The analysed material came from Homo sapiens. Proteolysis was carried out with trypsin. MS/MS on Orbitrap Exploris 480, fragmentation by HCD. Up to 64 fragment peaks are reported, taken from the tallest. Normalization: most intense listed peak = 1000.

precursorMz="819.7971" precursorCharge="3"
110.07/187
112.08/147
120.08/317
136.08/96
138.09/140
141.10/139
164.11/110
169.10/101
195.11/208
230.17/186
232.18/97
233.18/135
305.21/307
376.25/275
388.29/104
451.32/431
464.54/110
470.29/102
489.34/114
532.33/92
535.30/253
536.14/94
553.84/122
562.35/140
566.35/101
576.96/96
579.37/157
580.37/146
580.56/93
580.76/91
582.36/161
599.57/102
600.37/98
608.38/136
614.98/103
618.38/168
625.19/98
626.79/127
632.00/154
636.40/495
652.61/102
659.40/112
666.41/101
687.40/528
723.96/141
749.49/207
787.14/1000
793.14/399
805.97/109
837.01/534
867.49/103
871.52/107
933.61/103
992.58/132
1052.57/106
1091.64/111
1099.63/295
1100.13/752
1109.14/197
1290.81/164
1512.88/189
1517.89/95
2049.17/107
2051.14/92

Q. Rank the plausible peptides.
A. [+304.2071]-ALES[+79.9663]PERPFLAILGGAK[+304.2071]
Estimated confidence: confident, 99%

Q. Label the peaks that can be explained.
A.
120.08,imm. F
305.21,whole tag
376.25,b1
451.32,y1
489.34,b2
535.30,b7-H3PO4(2+)
562.35,y3-NH3
579.37,y3
600.37,b3-H2O
618.38,b3
636.40,y4
687.40,b4-H3PO4
723.96,y11(2+)
749.49,y5
787.14,precursor-H3PO4(3+)
805.97,b12-H3PO4(2+)
837.01,y13(2+)
871.52,y14-H3PO4(2+)
933.61,y7
992.58,y16-H3PO4(2+)
1290.81,y10